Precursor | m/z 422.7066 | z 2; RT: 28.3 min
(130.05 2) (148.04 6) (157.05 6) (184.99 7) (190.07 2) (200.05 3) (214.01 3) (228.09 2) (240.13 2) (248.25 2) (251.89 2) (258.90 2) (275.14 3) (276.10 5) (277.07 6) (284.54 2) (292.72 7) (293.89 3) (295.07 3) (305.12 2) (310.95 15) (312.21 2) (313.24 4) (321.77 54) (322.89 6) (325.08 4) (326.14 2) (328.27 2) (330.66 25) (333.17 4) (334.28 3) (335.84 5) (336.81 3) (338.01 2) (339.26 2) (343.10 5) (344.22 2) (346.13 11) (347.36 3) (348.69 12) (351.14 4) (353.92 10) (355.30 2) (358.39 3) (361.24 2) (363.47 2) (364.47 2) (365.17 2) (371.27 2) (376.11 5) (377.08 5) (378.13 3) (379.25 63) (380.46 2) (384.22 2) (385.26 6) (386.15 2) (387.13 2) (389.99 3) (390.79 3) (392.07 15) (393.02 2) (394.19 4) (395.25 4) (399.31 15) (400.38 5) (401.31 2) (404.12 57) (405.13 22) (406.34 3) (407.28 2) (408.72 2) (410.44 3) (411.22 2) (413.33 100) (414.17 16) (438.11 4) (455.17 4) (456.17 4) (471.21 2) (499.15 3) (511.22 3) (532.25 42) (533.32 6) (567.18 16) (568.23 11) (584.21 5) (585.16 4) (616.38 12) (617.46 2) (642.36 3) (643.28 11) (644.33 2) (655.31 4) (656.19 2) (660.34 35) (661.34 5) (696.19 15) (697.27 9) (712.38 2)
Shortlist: {"SPQWRGGG": 0.99}
Formula: C36H53N13O11; Calculated monoisotopic mass: 843.3987 Da; Precursor error: -0.1 ppm; Share of listed intensity explained: 40%; Bond coverage: 5 of 7; Observed mass: 843.399 Da; Termini: one end was not made by the enzyme
Fragment ions:
157.05  a2
184.99  b2
295.07  b3-H2O
313.24  b3
330.66  y6++
346.13  y4
379.25  y7++
413.33  parent-H2O++
499.15  b4
532.25  y5
533.32  y5 isotope
643.28  y6-NH3
644.33  y6-NH3 isotope
655.31  b5
656.19  b5 isotope
660.34  y6
661.34  y6 isotope

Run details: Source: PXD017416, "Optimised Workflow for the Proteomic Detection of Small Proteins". Sample conditions: organism: Bacillus subtilis; strain: 168 trp+; material: cells; extract: Arg-C digest; method: LTQ Orbitrap Elite, CID. MS/MS fragmentation: CID. Fragment tolerance: 0.5 m/z.